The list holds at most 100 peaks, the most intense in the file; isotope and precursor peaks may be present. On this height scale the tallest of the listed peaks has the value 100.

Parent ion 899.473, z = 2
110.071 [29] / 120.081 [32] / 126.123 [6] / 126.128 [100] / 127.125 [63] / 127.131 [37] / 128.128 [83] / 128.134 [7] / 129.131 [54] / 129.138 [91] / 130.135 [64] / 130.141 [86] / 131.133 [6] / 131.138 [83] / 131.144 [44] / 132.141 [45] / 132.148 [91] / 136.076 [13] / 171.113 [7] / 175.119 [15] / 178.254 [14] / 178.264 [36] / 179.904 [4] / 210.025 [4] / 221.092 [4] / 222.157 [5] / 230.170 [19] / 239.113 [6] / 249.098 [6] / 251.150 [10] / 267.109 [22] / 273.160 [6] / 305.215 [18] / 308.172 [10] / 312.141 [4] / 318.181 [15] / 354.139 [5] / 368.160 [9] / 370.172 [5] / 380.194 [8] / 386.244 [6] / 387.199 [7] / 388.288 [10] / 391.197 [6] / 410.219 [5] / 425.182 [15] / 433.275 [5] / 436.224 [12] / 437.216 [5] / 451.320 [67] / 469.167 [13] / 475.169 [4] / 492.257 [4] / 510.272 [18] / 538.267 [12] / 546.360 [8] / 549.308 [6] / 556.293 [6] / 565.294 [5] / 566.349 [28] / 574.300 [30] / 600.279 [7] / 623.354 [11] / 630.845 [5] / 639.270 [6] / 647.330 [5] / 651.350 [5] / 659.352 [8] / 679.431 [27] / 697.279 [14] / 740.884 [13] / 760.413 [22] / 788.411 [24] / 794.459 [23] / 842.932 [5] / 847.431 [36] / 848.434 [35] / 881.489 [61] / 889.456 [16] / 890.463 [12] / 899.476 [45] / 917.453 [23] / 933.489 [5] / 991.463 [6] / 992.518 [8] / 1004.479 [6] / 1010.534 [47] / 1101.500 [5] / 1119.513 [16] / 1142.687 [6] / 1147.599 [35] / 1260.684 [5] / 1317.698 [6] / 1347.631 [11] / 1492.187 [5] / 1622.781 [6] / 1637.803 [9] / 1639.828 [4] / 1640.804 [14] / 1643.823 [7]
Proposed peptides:
1. LGFYGLHESDLDK(+304.21) 99%
PTMs: a TMTpro tag on K13; Calculated monoisotopic mass: 1796.9270 Da; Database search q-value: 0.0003; From protein: 2-oxoglutarate dehydrogenase complex component E1 (Ogdh, Q60597); Protein's organism: Mus musculus; Measured neutral mass: 1796.931 Da; Stretches of unproven order: none
Peak annotations: tag reporter (126.128); tag reporter (129.138); tag reporter (132.148); tag reporter (130.141); tag reporter (131.138); tag reporter (128.128); y1 (451.320); tag reporter (130.135); tag reporter (127.125); y5 (881.489); tag reporter (129.131); y6 (1010.534); p²⁺ (899.476); tag reporter (132.141); tag reporter (131.144); tag reporter (127.131); y7 (1147.599); imm. F (120.081); y7²⁺ (574.300); imm. H (110.071); y2 (566.349); y3 (679.431); b7 (788.411); b8 (917.453); y4 (794.459); internal HE (267.109); a7 (760.413); a5 (510.272); tag ion (305.215); a8 (889.456); b10 (1119.513); internal GFYG (425.182); b3 (318.181); imm. Y (136.076); internal HESD (469.167); y10²⁺ (740.884); a8+i (890.463); b5 (538.267); b12 (1347.631); a6 (623.354); internal LH (251.150); internal GLH (308.172); internal GFY (368.160); y6-H2O (992.518); y9²⁺ (659.352); internal LHE (380.194); b2 (171.113); tag reporter (128.134); internal HE-CO (239.113); tag reporter (126.123); tag reporter (131.133); internal HE-H2O (249.098); y9 (1317.698); b9 (1004.479); b10-H2O (1101.500); y8 (1260.684); y8²⁺ (630.845); y7-H2O²⁺ (565.294); internal HES (354.139); internal GLHE (437.216); y12²⁺ (842.932); b6 (651.350); internal YG (221.092)

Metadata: Organism: Mus musculus. Sample conditions: material: heart. Proteins were cut into peptides with trypsin. Mass spectrometer Orbitrap Fusion Lumos, fragmentation HCD.